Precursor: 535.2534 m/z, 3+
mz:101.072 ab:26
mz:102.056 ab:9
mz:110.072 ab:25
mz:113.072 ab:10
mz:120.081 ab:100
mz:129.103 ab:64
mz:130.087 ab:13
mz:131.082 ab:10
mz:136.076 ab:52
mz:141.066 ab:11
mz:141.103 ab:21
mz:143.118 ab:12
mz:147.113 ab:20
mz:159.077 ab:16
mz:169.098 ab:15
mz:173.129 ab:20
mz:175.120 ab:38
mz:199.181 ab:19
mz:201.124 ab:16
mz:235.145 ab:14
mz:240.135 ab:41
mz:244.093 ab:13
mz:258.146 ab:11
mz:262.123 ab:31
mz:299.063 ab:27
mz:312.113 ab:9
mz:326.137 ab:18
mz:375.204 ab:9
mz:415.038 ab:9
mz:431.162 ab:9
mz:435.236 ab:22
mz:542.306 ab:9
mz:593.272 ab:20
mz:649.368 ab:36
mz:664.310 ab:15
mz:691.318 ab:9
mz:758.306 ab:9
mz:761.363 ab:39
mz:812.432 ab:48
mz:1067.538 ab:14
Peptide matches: {"HC[Propionamide]HPPDMGGLEALR": "toss-up"}
Assigned peaks: y1 +R (175.12) | b2 +HC[Propionamide] (312.11) | b6 (758.31) | b3-H2O (431.16) | immonium E (102.06) | immonium H (110.07)

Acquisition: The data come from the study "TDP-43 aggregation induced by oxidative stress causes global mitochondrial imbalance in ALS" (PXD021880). The sample was obtained from Mus musculus. The protein sample was treated with trypsin for digestion. Acquisition instrument: Q Exactive HF. Processing: isotope clusters collapsed and converted to charge 1; other peaks left as measured.